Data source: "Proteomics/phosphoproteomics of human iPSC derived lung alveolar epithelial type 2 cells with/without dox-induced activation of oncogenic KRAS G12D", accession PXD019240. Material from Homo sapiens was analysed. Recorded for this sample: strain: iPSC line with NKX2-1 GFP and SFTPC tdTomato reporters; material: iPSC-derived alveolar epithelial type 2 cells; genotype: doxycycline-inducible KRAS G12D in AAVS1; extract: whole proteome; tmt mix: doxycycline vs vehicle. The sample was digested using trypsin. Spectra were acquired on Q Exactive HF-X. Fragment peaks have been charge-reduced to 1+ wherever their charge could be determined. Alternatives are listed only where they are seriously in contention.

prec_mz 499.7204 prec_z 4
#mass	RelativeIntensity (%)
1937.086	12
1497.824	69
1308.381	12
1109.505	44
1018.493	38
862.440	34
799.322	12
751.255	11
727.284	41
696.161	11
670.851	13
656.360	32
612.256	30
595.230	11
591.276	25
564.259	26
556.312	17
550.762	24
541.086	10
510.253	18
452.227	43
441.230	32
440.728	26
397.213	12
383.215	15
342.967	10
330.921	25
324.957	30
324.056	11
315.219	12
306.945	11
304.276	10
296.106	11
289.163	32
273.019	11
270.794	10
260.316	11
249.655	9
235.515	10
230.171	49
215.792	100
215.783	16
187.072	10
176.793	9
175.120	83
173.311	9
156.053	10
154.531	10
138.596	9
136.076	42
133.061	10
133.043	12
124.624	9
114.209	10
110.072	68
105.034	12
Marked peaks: 175.120 (y1) | 110.072 (immonium H) | 230.171 (tag ion) | 1109.505 (b8-H2O) | 452.227 (y3) | 136.076 (immonium Y) | 727.284 (y5) | 862.440 (b6-H2O) | 289.163 (y2) | 656.360 (b4) | 612.256 (y4) | 440.728 (b6++) | 564.259 (b8++) | 397.213 (b5++) | 133.043 (immonium C(cam)) | 595.230 (y4-NH3) | 187.072 (internal-AD)
Sequences that fit:
* (tmt)-STHTHSC(cam)SAADC(cam)YNR, 99%
PTMs: a TMT 6/10/11-plex tag on the N-terminus, carbamidomethylation on C7 and carbamidomethylation on C12
Formula: C76[13C]4H123N26[15N]O29S2
Monoisotopic mass: 1994.8526 Da
Precursor mass error: -0.1 ppm
Bond coverage: 9 of 14
Residues whose order the peaks leave open: S1-T4, C7-S8